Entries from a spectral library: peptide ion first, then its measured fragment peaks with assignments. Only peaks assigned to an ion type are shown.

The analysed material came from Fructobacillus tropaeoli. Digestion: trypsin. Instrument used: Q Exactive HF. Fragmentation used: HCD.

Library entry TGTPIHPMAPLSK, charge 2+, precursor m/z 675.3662
70.066	1000 P immonium
74.061	440 a(1)
84.081	482 K-NH3 immonium
86.097	804 L/I immonium
110.071	595 H immonium
129.102	985 y(1)-H2O
130.086	298 y(1)-NH3
147.113	517 y(1)
159.076	250 b(2)
183.149	303 int(PI-CO)
199.108	103 int(TP)
211.143	179 int(PI)
216.133	156 y(2)-H2O
234.145	586 y(2)
242.114	127 b(3)-H2O
256.130	173 int(GTP)
260.123	197 b(3)
348.201	216 int(PIH)
444.280	393 y(4)
515.320	102 y(5)
579.321	101 a(6)
589.303	113 b(6)-H2O
607.319	142 b(6)
743.411	348 y(7)
Match confidence: very strong

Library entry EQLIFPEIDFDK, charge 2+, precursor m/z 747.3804
70.066	136 P immonium
84.045	122 E-H2O immonium
86.097	1000 L/I immonium
101.071	33 Q immonium
102.055	180 a(1)
120.081	180 F immonium
129.102	34 y(1)-H2O
147.112	56 y(1)
199.180	121 int(LI-CO)
227.102	110 int(PE)
227.175	69 int(LI)
230.113	35 a(2)
240.098	566 b(2)-H2O
241.080	105 b(2)-NH3
258.108	625 b(2)
262.139	34 y(2)
340.187	62 int(PEI)
353.181	695 b(3)-H2O
371.192	325 b(3)
374.170	43 int(FPE)
409.207	136 y(3)
455.212	122 int(PEID)
466.267	76 b(4)-H2O
524.233	116 y(4)
602.283	65 int(PEIDF)
637.319	79 y(5)
717.306	34 int(PEIDFD)
863.413	76 y(7)
Match confidence: very strong